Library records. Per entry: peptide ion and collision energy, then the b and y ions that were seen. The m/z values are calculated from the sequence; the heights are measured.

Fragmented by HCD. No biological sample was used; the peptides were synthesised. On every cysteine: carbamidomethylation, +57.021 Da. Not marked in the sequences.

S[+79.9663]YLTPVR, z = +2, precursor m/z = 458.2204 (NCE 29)
175.1190: 9 "y1"
331.0690: 3 "b2"
371.2401: 38 "y3"
444.1530: 5 "b3"
472.2878: 100 "y4"
585.3719: 48 "y5"
748.4352: 9 "y6"

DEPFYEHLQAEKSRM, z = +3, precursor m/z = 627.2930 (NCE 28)
245.0768: 21 "b2"
393.1915: 2 "y3"
481.7580: 4 "y8^2+"
521.2864: 4 "y4"
550.2875: 8 "y9^2+"
614.8088: 10 "y10^2+"
650.3290: 4 "y5"
696.3405: 42 "y11^2+"
721.3661: 4 "y6"
769.8746: 33 "y12^2+"
818.4011: 100 "y13^2+"
849.4247: 4 "y7"
962.5088: 4 "y8"

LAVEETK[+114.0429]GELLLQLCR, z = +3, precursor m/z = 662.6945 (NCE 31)
175.1190: 12 "y1"
185.1284: 48 "b2"
284.1969: 13 "b3"
288.6497: 2 "y4^2+"
335.1496: 19 "y2"
345.1918: 7 "y5^2+"
401.7338: 2 "y6^2+"
413.2395: 9 "b4"
448.2337: 39 "y3"
536.2695: 3 "b9^2+"
542.2820: 11 "b5"
576.2922: 83 "y4"
592.8115: 6 "b10^2+"
643.3297: 10 "b6"
649.3535: 3 "b11^2+"
689.3763: 100 "y5"
722.9007: 12 "y11^2+"
787.4219: 6 "y12^2+"
802.4604: 47 "y6"
851.9432: 10 "y13^2+"
885.4677: 9 "b7"
901.4775: 11 "y14^2+"
915.5444: 21 "y7"
936.9960: 8 "y15^2+"
1044.5870: 7 "y8"
1071.5317: 10 "b9"
1101.6085: 34 "y9"
1184.6157: 10 "b10"
1297.6998: 4 "b11"

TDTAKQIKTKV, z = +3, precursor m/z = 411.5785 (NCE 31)
217.0819: 65 "b2"
246.1812: 26 "y2"
347.2289: 24 "y3"
422.7844: 49 "y7^2+"
458.3029: 49 "y8^2+"
475.3239: 38 "y4"
508.8268: 100 "y9^2+"
558.3246: 24 "b10^2+"
566.3402: 66 "y10^2+"
588.4079: 24 "y5"
716.4665: 21 "y6"

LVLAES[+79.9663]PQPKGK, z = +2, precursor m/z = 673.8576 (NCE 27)
147.1128: 9 "y1"
204.1343: 18 "y2"
213.1598: 60 "b2"
326.2438: 24 "b3"
332.2292: 4 "y3"
397.2809: 6 "b4"
429.2820: 43 "y4"
511.2393: 9 "y9^2+"
526.3235: 6 "b5"
567.7814: 100 "y10^2+"
617.3156: 17 "y11^2+"
654.3933: 28 "y6"
821.3917: 19 "y7"
918.4332: 10 "b8"
950.4343: 19 "y8"
1021.4714: 42 "y9"
1134.5554: 50 "y10"
1143.5809: 4 "b10"